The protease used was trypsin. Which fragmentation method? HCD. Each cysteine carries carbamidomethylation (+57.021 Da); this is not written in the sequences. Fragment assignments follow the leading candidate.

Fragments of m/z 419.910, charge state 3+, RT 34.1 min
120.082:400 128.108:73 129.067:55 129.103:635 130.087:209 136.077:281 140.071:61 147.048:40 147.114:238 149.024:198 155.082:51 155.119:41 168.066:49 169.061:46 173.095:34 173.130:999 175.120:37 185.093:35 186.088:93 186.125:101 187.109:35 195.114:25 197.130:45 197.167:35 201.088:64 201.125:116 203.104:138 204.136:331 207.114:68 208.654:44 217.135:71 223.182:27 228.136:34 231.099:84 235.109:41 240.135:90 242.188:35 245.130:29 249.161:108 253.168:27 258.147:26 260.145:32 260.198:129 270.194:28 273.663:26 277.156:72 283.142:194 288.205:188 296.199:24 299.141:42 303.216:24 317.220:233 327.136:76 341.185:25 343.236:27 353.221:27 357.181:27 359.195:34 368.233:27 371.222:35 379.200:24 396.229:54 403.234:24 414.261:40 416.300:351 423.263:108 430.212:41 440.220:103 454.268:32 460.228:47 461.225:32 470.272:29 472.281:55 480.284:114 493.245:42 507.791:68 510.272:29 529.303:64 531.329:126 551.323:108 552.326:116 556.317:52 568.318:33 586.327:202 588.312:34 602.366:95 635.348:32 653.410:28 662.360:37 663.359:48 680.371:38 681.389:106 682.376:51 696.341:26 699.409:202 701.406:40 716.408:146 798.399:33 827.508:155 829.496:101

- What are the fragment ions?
  * 173.130 = a2+
* 129.103 = y1-H2O+
* 136.077 = imm Y
* 147.114 = y1+
* 130.087 = y1-NH3+
* 699.409 = y5+
* 586.327 = y4+
* 827.508 = y6+
* 260.198 = y2+
* 201.125 = b2+
* 423.263 = y3+
* 440.220 = IYY internal
* 529.303 = y8++
* 472.281 = TEKI internal
* 414.261 = y6++
* 242.188 = y2-H2O+
* 359.195 = TEK internal
* 568.318 = y4-H2O+
* 341.185 = TEK-H2O internal

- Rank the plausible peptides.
  #1 TVTEKIYYLK - 99%

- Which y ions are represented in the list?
  y1, y2, y3, y4, y5, y6 and y8.

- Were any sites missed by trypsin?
  Cleavage was missed after K5, for a total of 1.

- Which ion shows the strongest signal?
  Ion: a2+. m/z: 173.130. Corresponds to the first 2 residues (TV), charge 1+, minus CO.

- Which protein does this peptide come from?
  Golgi-associated RAB2 interactor protein 1A (GARIN1A, Q6NXP2), residues 145 to 154 (other genes whose proteins hold it: 1).